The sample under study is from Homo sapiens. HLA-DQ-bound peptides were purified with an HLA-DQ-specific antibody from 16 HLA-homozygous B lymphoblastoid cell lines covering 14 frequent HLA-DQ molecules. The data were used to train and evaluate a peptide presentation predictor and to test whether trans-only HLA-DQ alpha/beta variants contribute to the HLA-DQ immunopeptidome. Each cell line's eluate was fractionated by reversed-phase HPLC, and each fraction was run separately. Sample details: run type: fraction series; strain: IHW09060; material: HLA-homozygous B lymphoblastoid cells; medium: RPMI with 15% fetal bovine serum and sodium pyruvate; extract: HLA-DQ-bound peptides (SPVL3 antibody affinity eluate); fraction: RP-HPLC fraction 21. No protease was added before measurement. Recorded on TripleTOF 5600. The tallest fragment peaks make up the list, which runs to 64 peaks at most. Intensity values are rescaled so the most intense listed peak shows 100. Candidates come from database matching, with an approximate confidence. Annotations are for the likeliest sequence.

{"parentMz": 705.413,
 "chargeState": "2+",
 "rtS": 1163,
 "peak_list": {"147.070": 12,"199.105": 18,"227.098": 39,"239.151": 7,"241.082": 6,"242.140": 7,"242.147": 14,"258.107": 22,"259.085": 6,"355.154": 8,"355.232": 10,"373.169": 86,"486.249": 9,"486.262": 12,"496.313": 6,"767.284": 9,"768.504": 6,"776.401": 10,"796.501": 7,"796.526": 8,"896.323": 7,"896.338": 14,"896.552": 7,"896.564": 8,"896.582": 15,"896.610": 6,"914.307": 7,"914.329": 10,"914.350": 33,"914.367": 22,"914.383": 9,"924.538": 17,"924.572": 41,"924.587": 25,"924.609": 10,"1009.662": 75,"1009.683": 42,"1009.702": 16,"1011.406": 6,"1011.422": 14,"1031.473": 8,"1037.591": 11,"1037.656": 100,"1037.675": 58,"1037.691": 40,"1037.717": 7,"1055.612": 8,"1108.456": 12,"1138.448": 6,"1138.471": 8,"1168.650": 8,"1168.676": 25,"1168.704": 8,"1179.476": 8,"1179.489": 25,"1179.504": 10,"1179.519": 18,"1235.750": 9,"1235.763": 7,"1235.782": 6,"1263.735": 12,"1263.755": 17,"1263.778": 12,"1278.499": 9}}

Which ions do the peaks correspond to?
y3 = 373.169; y4 = 486.262; y9 = 1055.612; y10 = 1168.676; b2 = 242.147; b3 = 355.232; b7 = 796.501; b8 = 924.572; b9 = 1037.656; b11 = 1263.735; y2-H2O = 258.107; y2-NH3 = 259.085; y3-H2O = 355.154; y9-H2O = 1037.591; a7 = 768.504; a8 = 896.564; a9 = 1009.662; a11 = 1235.750

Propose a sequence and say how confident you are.
LQLLRTAQLPEQ
Assignment confidence: near certain, 99%
Likely also present: FPNHACEDPPAVL/2 at m/z 705.33, with y5 = 496.313; b8 = 914.350; b9 = 1011.406; b10 = 1108.456; b11 = 1179.489